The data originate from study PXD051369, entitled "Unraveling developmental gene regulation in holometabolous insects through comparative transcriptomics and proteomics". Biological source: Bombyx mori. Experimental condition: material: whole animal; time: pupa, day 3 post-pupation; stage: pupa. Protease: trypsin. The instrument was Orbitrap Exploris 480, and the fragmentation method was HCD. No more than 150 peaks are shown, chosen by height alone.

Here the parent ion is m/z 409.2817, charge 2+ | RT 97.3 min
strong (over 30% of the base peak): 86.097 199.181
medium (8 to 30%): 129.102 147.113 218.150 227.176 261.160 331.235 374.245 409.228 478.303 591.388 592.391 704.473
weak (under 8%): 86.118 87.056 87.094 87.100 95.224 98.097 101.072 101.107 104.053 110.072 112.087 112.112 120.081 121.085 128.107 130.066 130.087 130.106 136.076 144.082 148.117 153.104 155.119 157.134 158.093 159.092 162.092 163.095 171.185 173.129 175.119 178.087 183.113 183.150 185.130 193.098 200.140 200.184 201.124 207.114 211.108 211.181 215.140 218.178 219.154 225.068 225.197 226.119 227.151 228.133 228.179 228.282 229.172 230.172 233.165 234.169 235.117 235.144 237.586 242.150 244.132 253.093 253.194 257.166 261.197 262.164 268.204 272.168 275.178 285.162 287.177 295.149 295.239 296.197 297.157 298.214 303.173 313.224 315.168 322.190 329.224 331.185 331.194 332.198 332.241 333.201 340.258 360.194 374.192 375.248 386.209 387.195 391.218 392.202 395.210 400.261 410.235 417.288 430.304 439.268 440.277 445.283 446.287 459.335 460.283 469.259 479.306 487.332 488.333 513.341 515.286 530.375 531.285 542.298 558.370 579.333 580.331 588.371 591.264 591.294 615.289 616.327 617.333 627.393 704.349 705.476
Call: ILLFIAK
Match probability: 90%
Competing matches: ILLFLAK (5%)
PTMs: none
Elemental formula: C42H72N8O8
Calculated mass: 816.5473 Da
Share of listed intensity explained: 81%
Bonds covered: 6 of 6
Stretches of unproven order: none
Peak labels for the leading candidate: imm(L/I) = 86.097 | imm(K) = 101.107 | imm(F) = 120.081 | imm(F) isotope = 121.085 | y_1-H2O+ = 129.102 | y_1-NH3+ = 130.087 | y_1-H2O+ isotope = 130.106 | y_1+ = 147.113 | y_1+ isotope = 148.117 | int IA-CO = 157.134 | int IA = 185.130 | a_2+ = 199.181 | y_2-H2O+ = 200.140 | a_2+ isotope = 200.184 | y_2-NH3+ = 201.124 | y_2+ = 218.150 | y_2+ isotope = 219.154 | b_2+ = 227.176 | b_2+ isotope = 228.179 | int LF-CO = 233.165 | int LF-CO isotope = 234.169 | int LF = 261.160 | int LF isotope = 262.164 | y_5++ = 296.197 | y_3-H2O+ = 313.224 | y_3+ = 331.235 | int FIA = 332.198 | y_3+ isotope = 332.241 | int FIA isotope = 333.201 | b_3+ = 340.258 | int LLF = 374.245 | int LLF isotope = 375.248 | int LFIA = 445.283 | int LFIA isotope = 446.287 | a_4+ = 459.335 | y_4+ = 478.303 | y_4+ isotope = 479.306 | b_4+ = 487.332 | b_4+ isotope = 488.333 | y_5+ = 591.388 | y_5+ isotope = 592.391 | y_6+ = 704.473 | y_6+ isotope = 705.476